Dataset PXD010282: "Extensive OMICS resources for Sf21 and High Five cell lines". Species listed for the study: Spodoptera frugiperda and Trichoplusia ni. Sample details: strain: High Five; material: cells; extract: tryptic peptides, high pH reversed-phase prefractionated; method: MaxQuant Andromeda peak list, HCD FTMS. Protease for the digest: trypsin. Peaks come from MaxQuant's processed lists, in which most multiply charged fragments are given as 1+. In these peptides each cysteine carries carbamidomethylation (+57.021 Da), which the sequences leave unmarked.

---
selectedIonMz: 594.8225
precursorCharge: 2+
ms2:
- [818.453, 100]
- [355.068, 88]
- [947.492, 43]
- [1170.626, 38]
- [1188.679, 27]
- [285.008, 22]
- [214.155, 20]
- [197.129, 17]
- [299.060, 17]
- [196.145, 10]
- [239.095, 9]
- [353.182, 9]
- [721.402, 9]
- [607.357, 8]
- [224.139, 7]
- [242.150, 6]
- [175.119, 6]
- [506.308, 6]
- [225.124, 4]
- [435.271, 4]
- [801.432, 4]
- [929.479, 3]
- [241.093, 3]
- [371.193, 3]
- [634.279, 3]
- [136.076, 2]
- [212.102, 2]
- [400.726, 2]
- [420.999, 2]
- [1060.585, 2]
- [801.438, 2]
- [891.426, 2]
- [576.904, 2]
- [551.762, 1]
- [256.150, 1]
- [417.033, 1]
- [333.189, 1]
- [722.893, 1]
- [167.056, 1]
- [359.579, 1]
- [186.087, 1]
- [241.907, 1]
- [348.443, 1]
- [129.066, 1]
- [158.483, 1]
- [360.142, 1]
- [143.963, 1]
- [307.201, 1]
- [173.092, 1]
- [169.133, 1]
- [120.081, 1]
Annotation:
175.119,y1 +R
435.271,y3 +FL
506.308,y4 +A
607.357,y5 +T
721.402,y6 +N
818.453,y7 +P
947.492,y8 +E
1060.585,y9 +I
242.150,b2 +QI
371.193,b3 +E
801.432,y7-NH3
400.726,y7-H2O++
929.479,y8-H2O
224.139,b2-H2O
225.124,b2-NH3
353.182,b3-H2O
214.155,a2
173.092,int TA
212.102,int PN
120.081,imm. F
Shortlist:
- QIEPNTAFLR, 99%
Modifications: none; Theoretical neutral mass: 1187.6299 Da; Mass error: +0.5 ppm; Share of listed intensity explained: 48%; Bond coverage: 8 of 9; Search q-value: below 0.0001